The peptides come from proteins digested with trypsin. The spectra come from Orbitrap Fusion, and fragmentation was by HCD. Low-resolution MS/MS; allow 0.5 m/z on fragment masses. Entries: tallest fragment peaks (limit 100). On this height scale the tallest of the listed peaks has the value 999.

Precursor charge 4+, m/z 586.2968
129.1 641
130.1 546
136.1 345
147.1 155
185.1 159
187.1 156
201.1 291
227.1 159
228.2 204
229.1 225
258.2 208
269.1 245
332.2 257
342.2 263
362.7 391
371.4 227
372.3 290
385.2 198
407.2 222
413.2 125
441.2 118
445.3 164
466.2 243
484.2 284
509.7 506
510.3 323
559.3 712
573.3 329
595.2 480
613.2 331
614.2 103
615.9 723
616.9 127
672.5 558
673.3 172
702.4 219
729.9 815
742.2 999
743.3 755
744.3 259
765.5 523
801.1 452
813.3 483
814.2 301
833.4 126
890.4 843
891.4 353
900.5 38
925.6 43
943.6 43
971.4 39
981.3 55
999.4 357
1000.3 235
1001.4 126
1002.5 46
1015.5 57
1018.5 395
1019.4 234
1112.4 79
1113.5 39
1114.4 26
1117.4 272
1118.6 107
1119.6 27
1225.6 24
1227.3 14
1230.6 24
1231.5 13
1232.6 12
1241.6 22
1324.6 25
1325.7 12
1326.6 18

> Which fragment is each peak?
  129.1 y1-H2O
  147.1 y1
  201.1 y2-NH3
  269.1 b2
  332.2 y3
  407.2 b7 2+
  445.3 y4
  509.7 y10 2+
  559.3 y11 2+
  573.3 y6
  595.2 b5-H2O
  613.2 b5 or b11 2+
  615.9 y12 2+
  672.5 y13 2+
  702.4 y7
  729.9 y14 2+
  742.2 b6
  765.5 y15 2+
  801.1 y16 2+
  813.3 b7
  814.2 b7 13C
  833.4 y8
  890.4 y9
  891.4 y9 13C
  971.4 a9
  981.3 b9-H2O
  999.4 b9
  1000.3 b9 13C
  1018.5 y10
  1019.4 y10 13C
  1112.4 b10
  1113.5 b10 13C
  1117.4 y11
  1118.6 y11 13C
  1225.6 b11
  1230.6 y12
  1231.5 y12 13C
  1324.6 b12

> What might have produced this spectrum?
HMGWTEAADLIVKGMEGAINAK
Probability: 0.99
Competing matches: none in contention

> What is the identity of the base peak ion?
The m/z 742.2 peak is b6, meaning the first 6 residues (HMGWTE), charge 1+.

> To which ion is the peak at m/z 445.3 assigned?
For m/z 445.3, the assignment is y4: the last 4 residues (INAK), charge 1+.

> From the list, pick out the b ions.
b2, b6, b7, b9, b10, b11 and b12.

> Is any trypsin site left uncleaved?
Missed sites: 1, after K13.